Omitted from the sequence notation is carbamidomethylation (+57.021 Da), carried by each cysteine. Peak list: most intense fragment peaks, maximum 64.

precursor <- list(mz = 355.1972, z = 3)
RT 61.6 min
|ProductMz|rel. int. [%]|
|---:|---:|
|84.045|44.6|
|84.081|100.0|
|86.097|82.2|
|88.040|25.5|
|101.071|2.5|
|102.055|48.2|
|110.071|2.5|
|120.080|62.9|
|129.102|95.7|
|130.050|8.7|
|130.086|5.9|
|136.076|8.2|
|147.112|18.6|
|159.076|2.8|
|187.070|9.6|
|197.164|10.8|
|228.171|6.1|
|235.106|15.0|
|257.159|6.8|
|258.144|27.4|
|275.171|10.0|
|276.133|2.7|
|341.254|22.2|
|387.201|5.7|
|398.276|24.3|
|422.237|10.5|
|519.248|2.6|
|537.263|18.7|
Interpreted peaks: [(84.08, "imm K-NH3"), (129.10, "y1-H2O"), (86.10, "imm L/I"), (120.08, "imm F"), (102.06, "imm E"), (84.05, "imm E-H2O"), (258.14, "y2-NH3"), (88.04, "imm D"), (398.28, "b4"), (341.25, "b3"), (537.26, "y4"), (147.11, "y1"), (422.24, "y3"), (275.17, "y2"), (187.07, "int. GE"), (257.16, "y2-H2O"), (228.17, "b2"), (130.09, "y1-NH3"), (159.08, "int. GE-CO"), (276.13, "int. FQ"), (519.25, "y4-H2O"), (101.07, "imm Q")]
Top hit: KVLGEDFQK
Estimated probability: 99%
Molecular formula: C48H78N12O15 | Share of listed intensity explained: 93% | Cleavages seen: 7 of 8 | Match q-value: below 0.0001 | Protein: Mannose/glucose ABC transporter, glucose-binding periplasmic protein (gtsA, Q88P38) | Residues: 328-336 | Taxon: Pseudomonas putida | Precursor neutral mass: 1062.570 Da | Order not shown by the fragments: K1-V2

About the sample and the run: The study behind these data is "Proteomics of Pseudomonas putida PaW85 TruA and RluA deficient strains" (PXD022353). This sample is of Pseudomonas putida KT2440 origin. The sample: strain: PaW85 (KT2440 isogenic); material: whole cells; genotype: rluA deletion; medium: M9 glucose + casamino acids; time: mid-log phase. Proteolysis: trypsin. Mass spectrometer used: LTQ Orbitrap XL.